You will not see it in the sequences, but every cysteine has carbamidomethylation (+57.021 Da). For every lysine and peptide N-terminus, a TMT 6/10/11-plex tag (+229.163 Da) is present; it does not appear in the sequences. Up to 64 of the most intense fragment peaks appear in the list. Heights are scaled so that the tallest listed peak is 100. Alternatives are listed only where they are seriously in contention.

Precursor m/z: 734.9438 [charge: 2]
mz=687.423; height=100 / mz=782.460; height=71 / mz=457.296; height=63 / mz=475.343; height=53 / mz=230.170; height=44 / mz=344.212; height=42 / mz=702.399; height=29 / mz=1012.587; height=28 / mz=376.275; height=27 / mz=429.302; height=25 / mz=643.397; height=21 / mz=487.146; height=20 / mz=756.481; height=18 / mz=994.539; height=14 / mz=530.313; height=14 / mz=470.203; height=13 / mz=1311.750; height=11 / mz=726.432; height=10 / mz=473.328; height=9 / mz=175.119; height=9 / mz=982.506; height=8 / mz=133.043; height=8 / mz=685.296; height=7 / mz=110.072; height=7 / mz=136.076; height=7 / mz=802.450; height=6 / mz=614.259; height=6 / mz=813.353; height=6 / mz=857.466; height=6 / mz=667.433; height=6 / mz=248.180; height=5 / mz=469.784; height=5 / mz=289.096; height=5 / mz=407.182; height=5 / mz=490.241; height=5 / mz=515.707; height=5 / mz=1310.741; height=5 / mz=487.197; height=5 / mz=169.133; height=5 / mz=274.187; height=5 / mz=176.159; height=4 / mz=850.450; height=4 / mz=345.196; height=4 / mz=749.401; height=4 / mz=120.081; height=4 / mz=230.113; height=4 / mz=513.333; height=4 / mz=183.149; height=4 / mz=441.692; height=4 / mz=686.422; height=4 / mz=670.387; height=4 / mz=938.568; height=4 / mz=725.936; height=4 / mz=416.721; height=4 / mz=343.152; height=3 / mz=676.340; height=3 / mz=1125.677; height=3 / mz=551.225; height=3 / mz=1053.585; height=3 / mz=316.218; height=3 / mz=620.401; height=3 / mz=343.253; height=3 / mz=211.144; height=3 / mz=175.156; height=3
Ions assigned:
  687.423 y4
  782.460 b5
  457.296 b2
  475.343 y2
  230.170 tag ion
  344.212 b1
  1012.587 y7
  376.275 y1
  429.302 a2
  994.539 b7
  726.432 prec-NH3²⁺
  802.450 y5
  667.433 b4
  183.149 int LP-CO
  725.936 prec-H2O²⁺
  1125.677 y8
  316.218 a1
  211.144 int LP
Best hit: NLPIDPDVK
Match confidence: 0.99
Not ruled out: none in contention
Calculated mass: 1467.8703 Da
Backbone bonds with an ion: 6 of 8
Source protein: HDOD domain-containing protein (DQK91_00545, A0A6P1ZPL7)
Residues: 345-353
Taxon: Oceanidesulfovibrio marinus
Neutral mass: 1467.873 Da
Order taken from the database: P3-I4, P6-D7

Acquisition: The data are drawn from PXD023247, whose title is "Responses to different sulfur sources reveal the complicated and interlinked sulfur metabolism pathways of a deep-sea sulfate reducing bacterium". Taxon: Oceanidesulfovibrio marinus. Conditions of this sample: run type: fraction series; strain: CS1; material: cells. Enzyme: trypsin. The spectra come from Q Exactive Plus, and fragmentation was by HCD.